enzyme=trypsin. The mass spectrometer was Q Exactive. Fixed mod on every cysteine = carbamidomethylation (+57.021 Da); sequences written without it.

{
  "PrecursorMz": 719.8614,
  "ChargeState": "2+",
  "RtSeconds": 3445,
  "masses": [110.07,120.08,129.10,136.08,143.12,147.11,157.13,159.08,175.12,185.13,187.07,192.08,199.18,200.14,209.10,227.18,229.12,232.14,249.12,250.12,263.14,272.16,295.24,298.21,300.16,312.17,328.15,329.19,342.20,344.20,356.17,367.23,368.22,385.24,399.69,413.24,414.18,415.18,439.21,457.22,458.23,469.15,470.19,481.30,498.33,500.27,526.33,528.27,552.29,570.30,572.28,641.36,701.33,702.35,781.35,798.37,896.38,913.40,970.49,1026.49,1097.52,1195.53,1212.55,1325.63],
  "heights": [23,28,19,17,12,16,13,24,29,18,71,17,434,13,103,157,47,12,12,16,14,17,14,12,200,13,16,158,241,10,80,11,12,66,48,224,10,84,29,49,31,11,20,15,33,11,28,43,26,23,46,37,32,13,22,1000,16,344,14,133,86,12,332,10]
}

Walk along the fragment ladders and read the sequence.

Converting the precursor at m/z 719.8614 (2+) to neutral mass gives 1437.708 Da.

y ladder, starting at 19.018 for water plus a proton, read from the C-terminus:
y1 175.12: +156.10 = R
y2 232.14: +57.02 = G
y3 329.19: +97.05 = P
y4 458.23: +129.04 = E
y5 572.28: +114.05 = N
y7 798.37: +226.09 = a gap that could be E + P
y8 913.40: +115.03 = D
y9 1026.49: +113.09 = L/I
y10 1097.52: +71.03 = A
y11 1212.55: +115.03 = D
y12 1325.63: +113.08 = L/I
Remainder from the last y ion to MH+: 113.09 = L/I

b ions in order from the N-terminus, measured from a proton (1.007):
b2 227.18: +226.17 = perhaps L/I + L/I
b3 342.20: +115.02 = D
b4 413.24: +71.04 = A
b5 526.33: +113.09 = L/I
b6 641.36: +115.03 = D

Putting the steps together: LLDALD{226.09}NEPGR. This is not a full sequence. Any L could be I.

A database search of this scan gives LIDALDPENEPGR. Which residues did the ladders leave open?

226.09 = PE (calculated 226.095)
Total: 1437.710 Da calculated, 1437.708 Da from the precursor.

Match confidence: 0.99
Marked peaks: 175.12 = y1 | 232.14 = y2 | 329.19 = y3 | 458.23 = y4 | 572.28 = y5 | 798.37 = y7 | 399.69 = y7²⁺ | 913.40 = y8 | 1026.49 = y9 | 1097.52 = y10 | 1212.55 = y11 | 1325.63 = y12 | 227.18 = b2 | 342.20 = b3 | 413.24 = b4 | 526.33 = b5 | 641.36 = b6 | 312.17 = y3-NH3 | 781.35 = y7-NH3 | 896.38 = y8-NH3 | 1195.53 = y11-NH3 | 199.18 = a2 | 385.24 = a4 | 498.33 = a5 | 157.13 = AL-CO internal | 159.08 = DA-CO internal | 185.13 = AL internal | 187.07 = DA internal | 229.12 = ID internal | 300.16 = IDA internal | 415.18 = DALD internal | 470.19 = PENE internal